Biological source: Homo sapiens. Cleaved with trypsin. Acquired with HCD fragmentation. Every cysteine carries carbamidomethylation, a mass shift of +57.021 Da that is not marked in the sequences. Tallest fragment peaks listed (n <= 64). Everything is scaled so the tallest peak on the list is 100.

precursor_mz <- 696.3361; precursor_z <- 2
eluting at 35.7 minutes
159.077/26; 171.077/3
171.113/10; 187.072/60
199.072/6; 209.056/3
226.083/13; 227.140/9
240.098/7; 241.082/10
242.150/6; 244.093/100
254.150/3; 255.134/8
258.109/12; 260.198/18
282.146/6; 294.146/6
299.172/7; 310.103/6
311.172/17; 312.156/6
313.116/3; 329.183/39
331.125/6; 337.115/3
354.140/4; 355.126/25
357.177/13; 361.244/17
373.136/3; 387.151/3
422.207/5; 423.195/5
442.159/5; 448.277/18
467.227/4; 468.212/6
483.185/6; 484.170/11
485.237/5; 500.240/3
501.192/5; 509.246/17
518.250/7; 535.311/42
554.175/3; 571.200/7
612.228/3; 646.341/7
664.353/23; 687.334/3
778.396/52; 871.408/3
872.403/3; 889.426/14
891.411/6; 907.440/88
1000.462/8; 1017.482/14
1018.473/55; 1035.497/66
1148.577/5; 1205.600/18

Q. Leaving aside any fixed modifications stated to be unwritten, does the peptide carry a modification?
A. The answer is no.

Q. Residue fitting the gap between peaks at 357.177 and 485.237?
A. The spacing comes out at 128.060. That corresponds to glutamine (Q), residue mass 128.059.

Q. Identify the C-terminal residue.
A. Lysine [K].

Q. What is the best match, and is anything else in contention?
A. GEGLQENESSTLK (high)

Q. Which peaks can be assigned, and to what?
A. a2+ at 159.077; internal GL at 171.113; b2+ at 187.072; b3-H2O+ at 226.083; internal QE-H2O at 240.098; internal LQ at 242.150; b3+ at 244.093; internal QE at 258.109; y2+ at 260.198; internal GLQ at 299.172; internal NES-H2O at 313.116; a4+ at 329.183; internal NES at 331.125; internal ENE-H2O at 355.126; b4+ at 357.177; y3+ at 361.244; internal ENE at 373.136; y4+ at 448.277; b5-H2O+ at 467.227; b5-NH3+ at 468.212; b5+ at 485.237; internal QENE at 501.192; y9-H2O++ at 509.246; y9++ at 518.250; y5+ at 535.311; y6-H2O+ at 646.341; y6+ at 664.353; prec-H2O++ at 687.334; y7+ at 778.396; y8-H2O+ at 889.426; y8+ at 907.440; y9-H2O+ at 1017.482; y9-NH3+ at 1018.473; y9+ at 1035.497; y10+ at 1148.577; y11+ at 1205.600

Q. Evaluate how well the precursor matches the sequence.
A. Compared with the calculated m/z (696.3361), the error amounts to 0.0 ppm.

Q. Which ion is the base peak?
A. The ion at m/z 244.093 is b3+, corresponding to the first 3 residues (GEG), charge 1+.

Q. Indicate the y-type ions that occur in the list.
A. y2, y3, y4, y5, y6, y7, y8, y9, y10 and y11.

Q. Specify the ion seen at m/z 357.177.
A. Peak at m/z 357.177, assigned b4+: the first 4 residues (GEGL), charge 1+.